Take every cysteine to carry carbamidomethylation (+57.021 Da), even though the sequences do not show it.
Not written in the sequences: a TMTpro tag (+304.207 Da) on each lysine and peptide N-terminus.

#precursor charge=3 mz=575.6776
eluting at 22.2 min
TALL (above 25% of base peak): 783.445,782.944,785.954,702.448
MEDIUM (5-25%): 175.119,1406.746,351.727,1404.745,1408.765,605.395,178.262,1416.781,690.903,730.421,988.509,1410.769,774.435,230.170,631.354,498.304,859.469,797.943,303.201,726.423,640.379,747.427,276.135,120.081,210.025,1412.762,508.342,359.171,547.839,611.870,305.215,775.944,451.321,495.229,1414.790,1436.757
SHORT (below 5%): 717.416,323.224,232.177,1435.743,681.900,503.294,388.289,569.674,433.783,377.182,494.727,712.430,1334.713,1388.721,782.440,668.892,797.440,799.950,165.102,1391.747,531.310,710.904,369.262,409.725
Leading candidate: KEEVGAGTAVR
Estimated confidence: high, 99%
Modified residues: only the fixed ones
Explained intensity: 22%
Cleavages seen: 9 of 10
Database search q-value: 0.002
Organism: Mus musculus
Neutral mass: 1724.011 Da
Specificity: one end was not made by the enzyme
Order taken from the database: G5-A6
Assignments:
175.119 → y1
305.215 → intact tag
369.262 → b1²⁺
433.783 → b2²⁺
498.304 → b3²⁺
503.294 → y5
547.839 → b4²⁺
569.674 → precursor-H2O³⁺
611.870 → b6²⁺
631.354 → y7
640.379 → b7²⁺
681.900 → b8-H2O²⁺
690.903 → b8²⁺
717.416 → b9-H2O²⁺
726.423 → b9²⁺
730.421 → y8
859.469 → y9
988.509 → y10

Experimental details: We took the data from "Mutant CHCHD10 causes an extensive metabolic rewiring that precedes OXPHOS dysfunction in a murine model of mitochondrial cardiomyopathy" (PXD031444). Material from Mus musculus was analysed. Sample details: material: heart. Enzyme: trypsin. Instrument: Orbitrap Fusion Lumos; fragmentation: HCD.